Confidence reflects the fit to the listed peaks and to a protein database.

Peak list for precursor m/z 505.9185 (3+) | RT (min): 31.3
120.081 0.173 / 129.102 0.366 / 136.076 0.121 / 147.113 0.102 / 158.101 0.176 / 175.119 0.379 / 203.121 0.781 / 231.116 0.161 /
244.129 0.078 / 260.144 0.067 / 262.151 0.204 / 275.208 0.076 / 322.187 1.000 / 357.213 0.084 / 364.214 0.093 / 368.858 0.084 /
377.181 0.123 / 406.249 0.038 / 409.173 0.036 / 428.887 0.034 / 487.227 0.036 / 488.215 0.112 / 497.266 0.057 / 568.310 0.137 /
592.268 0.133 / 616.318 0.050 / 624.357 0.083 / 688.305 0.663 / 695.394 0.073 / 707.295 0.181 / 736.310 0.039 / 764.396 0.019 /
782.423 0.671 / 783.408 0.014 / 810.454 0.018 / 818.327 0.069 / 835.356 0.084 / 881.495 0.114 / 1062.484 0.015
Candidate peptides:
1. DKIPGGLQDSQDSR [99%]
Chemical formula: C61H102N20O25
Calculated monoisotopic mass: 1514.7325 Da
Error: +0.8 ppm
Source protein: YLP motif-containing protein 1 (Ylpm1, D3YWX2)
Protein positions: 1087-1100
Residues whose order the peaks leave open: D1-K2, S10-Q11
Fragment annotation:
120.081 0.173 = none / 129.102 0.366 = none / 136.076 0.121 = none / 147.113 0.102 = none / 158.101 0.176 = none / 175.119 0.379 = y1 / 203.121 0.781 = none / 231.116 0.161 = none /
244.129 0.078 = b2 / 260.144 0.067 = none / 262.151 0.204 = y2 / 275.208 0.076 = none / 322.187 1.000 = none / 357.213 0.084 = b3 / 364.214 0.093 = none / 368.858 0.084 = none /
377.181 0.123 = y3 / 406.249 0.038 = none / 409.173 0.036 = y7-H2O 2+ / 428.887 0.034 = none / 487.227 0.036 = y4-H2O / 488.215 0.112 = y4-NH3 / 497.266 0.057 = none / 568.310 0.137 = b6 /
592.268 0.133 = y5 / 616.318 0.050 = none / 624.357 0.083 = none / 688.305 0.663 = none / 695.394 0.073 = none / 707.295 0.181 = y6 / 736.310 0.039 = none / 764.396 0.019 = none /
782.423 0.671 = none / 783.408 0.014 = none / 810.454 0.018 = none / 818.327 0.069 = y7-NH3 / 835.356 0.084 = y7 / 881.495 0.114 = none / 1062.484 0.015 = y10
Likely co-fragmented peptide: MVSAAFMKK (2+, m/z 506.77): y1 (147.113), b2 (231.116), y2 (275.208), y3 (406.249), y5 (624.357), y6 (695.394), y7 (782.423), y8 (881.495)

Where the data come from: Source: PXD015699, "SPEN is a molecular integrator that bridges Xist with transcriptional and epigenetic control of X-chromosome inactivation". Derived from Mus musculus. The sample: material: nuclear extract; extract: GFP-trap immunoprecipitate. Digested with trypsin. Note that the data were acquired on Q Exactive HF-X with HCD fragmentation.